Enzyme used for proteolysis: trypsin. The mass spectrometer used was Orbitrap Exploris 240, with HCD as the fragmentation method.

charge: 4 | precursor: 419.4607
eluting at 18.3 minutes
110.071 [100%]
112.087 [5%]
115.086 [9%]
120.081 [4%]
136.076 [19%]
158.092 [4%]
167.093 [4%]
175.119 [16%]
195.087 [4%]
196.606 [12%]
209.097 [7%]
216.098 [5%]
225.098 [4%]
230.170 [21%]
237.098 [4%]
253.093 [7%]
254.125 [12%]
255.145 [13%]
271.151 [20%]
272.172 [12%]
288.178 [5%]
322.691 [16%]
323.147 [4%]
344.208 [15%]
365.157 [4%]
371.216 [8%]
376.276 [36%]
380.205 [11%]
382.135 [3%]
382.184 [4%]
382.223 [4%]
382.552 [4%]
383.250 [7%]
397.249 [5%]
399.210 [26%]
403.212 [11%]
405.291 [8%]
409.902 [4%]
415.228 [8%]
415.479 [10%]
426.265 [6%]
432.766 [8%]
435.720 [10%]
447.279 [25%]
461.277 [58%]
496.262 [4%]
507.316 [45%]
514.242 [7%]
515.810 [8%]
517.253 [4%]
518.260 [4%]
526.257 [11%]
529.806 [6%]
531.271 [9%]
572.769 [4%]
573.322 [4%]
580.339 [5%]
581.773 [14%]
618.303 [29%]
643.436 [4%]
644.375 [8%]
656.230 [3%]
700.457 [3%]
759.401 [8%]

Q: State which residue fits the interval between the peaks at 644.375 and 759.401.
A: Gap: 115.026 | Match: aspartate (D) | Residue mass: 115.027

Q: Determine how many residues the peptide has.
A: Number of residues: 11.

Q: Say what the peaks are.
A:
376.276,y1 +K(tmt)
507.316,y2 +M
644.375,y3 +H
322.691,y3²⁺
759.401,y4 +D
380.205,y4²⁺
526.257,y6²⁺ +YE
271.151,b2 +NR
399.210,b3 +Q
496.262,b4 +P
435.720,y5-H2O²⁺
517.253,y6-H2O²⁺
581.773,y7-NH3²⁺
254.125,b2-NH3
382.184,b3-NH3
371.216,a3
225.098,int DH-CO
253.093,int DH
382.135,int EDH
382.223,int RQP
110.071,H immonium
112.087,R-NH3 immonium
136.076,Y immonium
230.170,cleaved tag

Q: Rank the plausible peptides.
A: NRQPQYEDHMK(tmt)
Conf.: 0.99
Alternative assignments: -